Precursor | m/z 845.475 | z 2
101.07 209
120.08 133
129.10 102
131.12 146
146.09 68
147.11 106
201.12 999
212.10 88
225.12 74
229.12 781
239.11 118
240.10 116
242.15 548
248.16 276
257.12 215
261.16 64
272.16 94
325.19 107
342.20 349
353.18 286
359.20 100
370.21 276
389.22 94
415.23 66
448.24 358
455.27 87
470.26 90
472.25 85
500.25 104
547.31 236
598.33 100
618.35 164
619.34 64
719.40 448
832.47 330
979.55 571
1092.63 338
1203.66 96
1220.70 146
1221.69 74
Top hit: DILQQLFITAVAETK
Reliability: 99%
Not ruled out: nothing close
Modifications: none
Share of listed intensity explained: 76%
Observed mass: 1688.935 Da
Residues whose order the peaks leave open: D1-I2, A12-E13
Annotation: 101.07 imm(Q); 120.08 imm(F); 129.10 y1-H2O; 147.11 y1; 201.12 a2; 229.12 b2; 242.15 int LQ; 248.16 y2; 261.16 int LF; 272.16 int TAV; 342.20 b3; 389.22 int QLF; 448.24 y4; 470.26 b4; 547.31 y5; 598.33 b5; 618.35 y6; 719.40 y7; 832.47 y8; 979.55 y9; 1092.63 y10; 1203.66 y11-NH3; 1220.70 y11

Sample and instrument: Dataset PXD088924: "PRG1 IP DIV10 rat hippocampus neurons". Source species: Rattus norvegicus. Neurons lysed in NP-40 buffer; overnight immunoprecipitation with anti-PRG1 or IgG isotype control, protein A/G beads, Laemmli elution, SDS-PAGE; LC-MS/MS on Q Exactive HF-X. Conditions of this sample: material: primary hippocampal neurons, immunoprecipitate; time: 10 days in vitro. Proteins were proteolysed with trypsin. For these measurements the instrument was Q Exactive HF-X. Peaks come from MaxQuant's processed lists, in which most multiply charged fragments are given as 1+.